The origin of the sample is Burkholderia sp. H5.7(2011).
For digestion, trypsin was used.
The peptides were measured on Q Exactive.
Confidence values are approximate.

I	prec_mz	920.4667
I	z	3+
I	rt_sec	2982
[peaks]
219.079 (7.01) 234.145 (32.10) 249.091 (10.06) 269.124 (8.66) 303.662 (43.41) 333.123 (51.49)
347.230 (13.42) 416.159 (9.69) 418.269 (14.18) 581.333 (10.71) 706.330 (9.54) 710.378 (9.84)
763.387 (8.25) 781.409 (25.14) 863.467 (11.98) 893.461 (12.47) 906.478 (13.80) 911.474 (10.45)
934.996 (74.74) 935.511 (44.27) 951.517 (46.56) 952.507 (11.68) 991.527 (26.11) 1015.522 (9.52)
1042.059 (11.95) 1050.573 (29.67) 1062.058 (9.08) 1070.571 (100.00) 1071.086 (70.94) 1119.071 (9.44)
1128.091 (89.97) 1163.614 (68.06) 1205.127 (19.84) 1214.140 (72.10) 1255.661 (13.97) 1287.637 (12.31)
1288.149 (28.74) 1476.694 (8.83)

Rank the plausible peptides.
NAM(+15.99)TAN(+0.98)GTLASGNRYAVVGIAEYALSK
Match confidence: confident
Alternatives: nothing close

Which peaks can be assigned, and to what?
m/z 1070.571: y21(2+)
m/z 1128.091: y22(2+)
m/z 934.996: y18(2+)
m/z 1214.140: y24(2+)
m/z 1163.614: y23(2+)
m/z 333.123: b3
m/z 951.517: y9
m/z 234.145: y2
m/z 1050.573: y10
m/z 1288.149: y25(2+) 13C
m/z 991.527: y19(2+)
m/z 781.409: y7
m/z 1205.127: y24-H2O(2+)
m/z 418.269: y4
m/z 347.230: y3
m/z 1287.637: y25(2+)
m/z 1042.059: y20(2+)
m/z 581.333: y5
m/z 249.091: internal M(+15.99)T
m/z 710.378: y6
m/z 416.159: b4-H2O
m/z 1119.071: y22-H2O(2+)
m/z 1062.058: y21-NH3(2+)
m/z 269.124: b3-CH4SO
m/z 763.387: y7-H2O
m/z 219.079: internal AM(+15.99)

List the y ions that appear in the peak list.
y2, y3, y4, y5, y6, y7, y9, y10, y18, y19, y20, y21, y22, y23, y24 and y25.

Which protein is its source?
Porin (VL15_21575, A0A0J5WPH5, Burkholderia cepacia), residues 309 to 335.

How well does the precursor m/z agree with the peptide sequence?
Calculated m/z: 920.4605; error: +6.8 ppm.